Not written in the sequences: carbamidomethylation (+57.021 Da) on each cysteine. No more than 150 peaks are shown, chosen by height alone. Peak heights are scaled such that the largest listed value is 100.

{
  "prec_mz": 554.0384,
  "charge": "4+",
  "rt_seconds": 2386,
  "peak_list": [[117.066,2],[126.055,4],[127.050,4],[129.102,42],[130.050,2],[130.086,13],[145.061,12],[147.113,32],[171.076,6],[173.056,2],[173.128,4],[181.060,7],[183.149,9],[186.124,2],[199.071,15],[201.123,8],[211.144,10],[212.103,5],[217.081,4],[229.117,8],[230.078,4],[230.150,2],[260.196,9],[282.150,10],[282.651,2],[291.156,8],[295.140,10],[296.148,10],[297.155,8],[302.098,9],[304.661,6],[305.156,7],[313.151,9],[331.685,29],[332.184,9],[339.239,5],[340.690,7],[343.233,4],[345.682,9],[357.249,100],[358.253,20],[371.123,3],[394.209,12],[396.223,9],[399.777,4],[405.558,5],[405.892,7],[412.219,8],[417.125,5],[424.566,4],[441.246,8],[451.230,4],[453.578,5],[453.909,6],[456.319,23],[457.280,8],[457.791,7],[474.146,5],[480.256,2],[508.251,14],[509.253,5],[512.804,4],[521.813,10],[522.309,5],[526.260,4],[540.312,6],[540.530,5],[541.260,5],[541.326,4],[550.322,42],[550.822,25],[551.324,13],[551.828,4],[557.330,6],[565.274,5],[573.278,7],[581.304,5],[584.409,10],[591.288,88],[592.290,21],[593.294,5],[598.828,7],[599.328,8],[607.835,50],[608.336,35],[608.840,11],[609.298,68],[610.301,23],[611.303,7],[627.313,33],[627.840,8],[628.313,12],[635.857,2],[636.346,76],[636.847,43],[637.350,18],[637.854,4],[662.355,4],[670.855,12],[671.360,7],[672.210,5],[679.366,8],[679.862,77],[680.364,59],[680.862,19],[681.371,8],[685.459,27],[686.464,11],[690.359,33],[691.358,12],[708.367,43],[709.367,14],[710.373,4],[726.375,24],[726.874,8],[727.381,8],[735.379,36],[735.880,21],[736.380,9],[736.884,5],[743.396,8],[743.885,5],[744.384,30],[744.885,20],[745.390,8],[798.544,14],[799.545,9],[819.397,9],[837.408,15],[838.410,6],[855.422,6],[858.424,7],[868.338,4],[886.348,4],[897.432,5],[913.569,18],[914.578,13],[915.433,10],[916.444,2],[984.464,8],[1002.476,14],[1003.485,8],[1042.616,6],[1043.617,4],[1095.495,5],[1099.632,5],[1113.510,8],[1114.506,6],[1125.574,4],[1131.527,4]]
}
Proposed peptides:
* EGKPGGTVESGN(deam)GEDLTKVPLK (confidence 99%)
Mods: deamidation on N12 | Theoretical neutral mass: 2212.1223 Da | Matched intensity: 74% | Bonds covered: 17 of 21 | Stretches of unproven order: E1-P4
Annotation:
147.11 → y1+
260.20 → y2+
357.25 → y3+
456.32 → y4+
584.41 → y5+
685.46 → y6+
343.23 → y6++
798.54 → y7+
399.78 → y7++
913.57 → y8+
1042.62 → y9+
521.81 → y9++
1099.63 → y10+
550.32 → y10++
607.84 → y11++
405.56 → y11+++
636.35 → y12++
424.57 → y12+++
679.86 → y13++
453.58 → y13+++
744.38 → y14++
412.22 → b4+
526.26 → b6+
627.31 → b7+
726.38 → b8+
855.42 → b9+
129.10 → y1-H2O+
130.09 → y1-NH3+
339.24 → y3-H2O+
512.80 → y9-H2O++
598.83 → y11-H2O++
599.33 → y11-NH3++
670.86 → y13-H2O++
735.38 → y14-H2O++
297.16 → b3-H2O+
394.21 → b4-H2O+
451.23 → b5-H2O+
508.25 → b6-H2O+
609.30 → b7-H2O+
305.16 → b7-H2O++
708.37 → b8-H2O+
837.41 → b9-H2O+
117.07 → internal SG-CO
127.05 → internal SG-H2O
145.06 → internal SG
173.06 → internal GN(deam)
173.13 → internal TV-CO
183.15 → internal PL-CO
186.12 → internal GK
199.07 → internal ES-H2O
201.12 → internal TV
211.14 → internal PL
212.10 → internal PGG
217.08 → internal ES
229.12 → internal VE
230.08 → internal GN(deam)G
230.15 → internal TK
302.10 → internal N(deam)GE
313.15 → internal PGGT
417.13 → internal N(deam)GED
541.26 → internal PGGTVE
358.25 → y3+ isotope
405.89 → y11+++ isotope
453.91 → y13+++ isotope
509.25 → b6-H2O+ isotope
550.82 → y10++ isotope
551.32 → y10++ 2nd isotope
551.83 → y10++ 3rd isotope
608.34 → y11++ isotope
608.84 → y11++ 2nd isotope
610.30 → b7-H2O+ isotope
611.30 → b7-H2O+ 2nd isotope
628.31 → b7+ isotope
636.85 → y12++ isotope
637.35 → y12++ 2nd isotope
637.85 → y12++ 3rd isotope
671.36 → y13-H2O++ isotope
680.36 → y13++ isotope
680.86 → y13++ 2nd isotope
686.46 → y6+ isotope
709.37 → b8-H2O+ isotope
710.37 → b8-H2O+ 2nd isotope
727.38 → b8+ isotope
735.88 → y14-H2O++ isotope
736.38 → y14-H2O++ 2nd isotope
736.88 → y14-H2O++ 3rd isotope
744.89 → y14++ isotope
745.39 → y14++ 2nd isotope
799.55 → y7+ isotope
838.41 → b9-H2O+ isotope
914.58 → y8+ isotope
1043.62 → y9+ isotope

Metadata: The origin of the sample is Homo sapiens. Protease for the digest: trypsin. For these spectra the fragmentation method was HCD.